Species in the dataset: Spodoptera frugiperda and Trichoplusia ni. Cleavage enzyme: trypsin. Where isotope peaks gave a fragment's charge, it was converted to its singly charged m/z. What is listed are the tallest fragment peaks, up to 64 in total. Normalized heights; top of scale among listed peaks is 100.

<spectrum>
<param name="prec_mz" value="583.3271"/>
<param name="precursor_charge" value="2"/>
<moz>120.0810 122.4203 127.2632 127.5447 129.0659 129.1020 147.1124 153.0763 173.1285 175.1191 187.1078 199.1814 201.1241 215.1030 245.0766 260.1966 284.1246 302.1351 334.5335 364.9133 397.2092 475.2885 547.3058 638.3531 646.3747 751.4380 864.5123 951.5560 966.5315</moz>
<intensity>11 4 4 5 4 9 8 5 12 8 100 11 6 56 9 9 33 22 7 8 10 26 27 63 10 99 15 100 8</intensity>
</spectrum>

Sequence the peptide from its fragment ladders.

With m/z 583.3271 and charge 2+, the precursor has a neutral mass of 1164.640 Da.

y series, read from the C-terminus, starting from water plus a proton (19.018):
y1 147.1124: +128.0946 = K
y2 260.1966: +113.0842 = L/I
y4 475.2885: +215.0919 = a gap (could be N + T, or Q + S, in either order)
y5 638.3531: +163.0646 = Y
y6 751.4380: +113.0849 = L/I
y7 864.5123: +113.0743 = L/I
y8 951.5560: +87.0437 = S
From the final y ion to the whole peptide (MH+): 214.09 = a gap (could be D + V, in either order)

b-ion series, N-terminus onward, starting at 1.007 (a proton):
b2 215.1030: +214.0957 = a gap (could be D + V, in either order)
b3 302.1351: +87.0321 = S

That gives [214.0957]SLLY[215.0919]LK; these steps do not settle the rest. L = Leu or Ile.

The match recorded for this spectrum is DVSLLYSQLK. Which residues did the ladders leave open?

214.0957 Da is DV, whose residues add up to 214.095.
215.0919 Da is SQ, whose residues add up to 215.091.
Calculated mass 1164.639 Da; observed 1164.640 Da.

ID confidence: 99%
Peaks accounted for: 187.1078 -> a2, 951.5560 -> y8, 751.4380 -> y6, 638.3531 -> y5, 215.1030 -> b2, 284.1246 -> b3-18, 475.2885 -> y4, 302.1351 -> b3, 864.5123 -> y7, 173.1285 -> internal-SL-28, 397.2092 -> b4-18, 260.1966 -> y2, 129.1020 -> y1-18, 147.1124 -> y1, 201.1241 -> internal-SL